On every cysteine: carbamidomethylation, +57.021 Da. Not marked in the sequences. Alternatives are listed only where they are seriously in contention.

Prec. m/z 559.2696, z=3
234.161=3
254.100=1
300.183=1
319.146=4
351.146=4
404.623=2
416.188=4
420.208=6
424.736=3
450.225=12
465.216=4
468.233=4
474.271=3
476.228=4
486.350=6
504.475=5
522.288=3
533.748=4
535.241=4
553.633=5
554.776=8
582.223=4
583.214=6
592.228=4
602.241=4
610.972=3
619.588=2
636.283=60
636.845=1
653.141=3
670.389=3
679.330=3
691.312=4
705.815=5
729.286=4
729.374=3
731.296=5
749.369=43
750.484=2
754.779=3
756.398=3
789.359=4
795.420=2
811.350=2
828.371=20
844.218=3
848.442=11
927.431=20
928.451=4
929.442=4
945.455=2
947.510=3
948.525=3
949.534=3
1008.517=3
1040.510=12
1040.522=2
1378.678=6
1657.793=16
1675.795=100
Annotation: y4 420.208, y6 +SE 636.283, y7 +L 749.369, y8 +V 848.442, y9 +V 947.510, y12 +HFF 1378.678, b4 582.223, b5 +F 729.286, b6 +V 828.371, b7 +V 927.431, b8 +L 1040.510, prec 1675.795
Suggested sequence: CHHFFVVLSEADSK - 0.99
Formula: C75H110N20O22S | Monoisotopic mass: 1674.7824 Da | Mass error: +2.7 ppm | Cleavages seen: 7 of 13 | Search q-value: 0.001 | Protein's organism: Mus musculus | Order taken from the database: C1-H2, H3-F4, S9-E10, A11-K14

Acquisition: The sample originates from Mus musculus. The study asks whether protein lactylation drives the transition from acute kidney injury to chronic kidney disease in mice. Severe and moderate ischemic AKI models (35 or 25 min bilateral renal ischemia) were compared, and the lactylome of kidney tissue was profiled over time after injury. The digestion used trypsin. Spectra were acquired on timsTOF Pro. The peak lists were processed by MaxQuant, which moves fragments of known charge to their 1+ m/z.